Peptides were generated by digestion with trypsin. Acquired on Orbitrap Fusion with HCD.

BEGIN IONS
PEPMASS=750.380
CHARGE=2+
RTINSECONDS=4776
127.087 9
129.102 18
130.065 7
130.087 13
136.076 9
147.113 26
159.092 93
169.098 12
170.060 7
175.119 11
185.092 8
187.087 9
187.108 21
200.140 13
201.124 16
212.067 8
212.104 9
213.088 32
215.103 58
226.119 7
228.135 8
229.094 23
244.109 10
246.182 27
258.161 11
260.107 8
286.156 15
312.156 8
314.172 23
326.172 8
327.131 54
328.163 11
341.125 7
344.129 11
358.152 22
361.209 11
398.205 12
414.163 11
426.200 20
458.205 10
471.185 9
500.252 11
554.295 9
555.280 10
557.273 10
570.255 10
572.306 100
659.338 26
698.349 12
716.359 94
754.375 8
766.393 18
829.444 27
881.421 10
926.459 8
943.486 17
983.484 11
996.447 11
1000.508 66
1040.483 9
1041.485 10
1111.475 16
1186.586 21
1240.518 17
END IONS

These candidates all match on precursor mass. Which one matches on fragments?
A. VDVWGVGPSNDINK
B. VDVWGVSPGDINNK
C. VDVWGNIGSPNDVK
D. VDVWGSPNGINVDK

The answer is C. Tally of matched b and y ions: 8 for A, 8 for B, 14 for C and 9 for D.

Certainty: very high
Interpreted peaks:
mz,ion
129.102,y1-H2O
130.087,y1-NH3
147.113,y1
159.092,Imm-W
185.092,internal SP
187.108,a2
200.140,internal NI-CO
212.104,internal PN
215.103,b2
228.135,internal NI
244.109,internal WG
246.182,y2
258.161,internal VW-CO
286.156,internal VW
314.172,b3
327.131,internal PND
358.152,internal WGN
361.209,y3
414.163,internal SPND
426.200,internal PNDV
458.205,internal DVWG
500.252,b4
554.295,y5-H2O
555.280,y5-NH3
557.273,b5
572.306,y5
659.338,y6
698.349,y7-H2O
716.359,y7
766.393,b7-H2O
829.444,y8
926.459,y9-NH3
943.486,y9
983.484,y10-NH3
1000.508,y10
1186.586,y11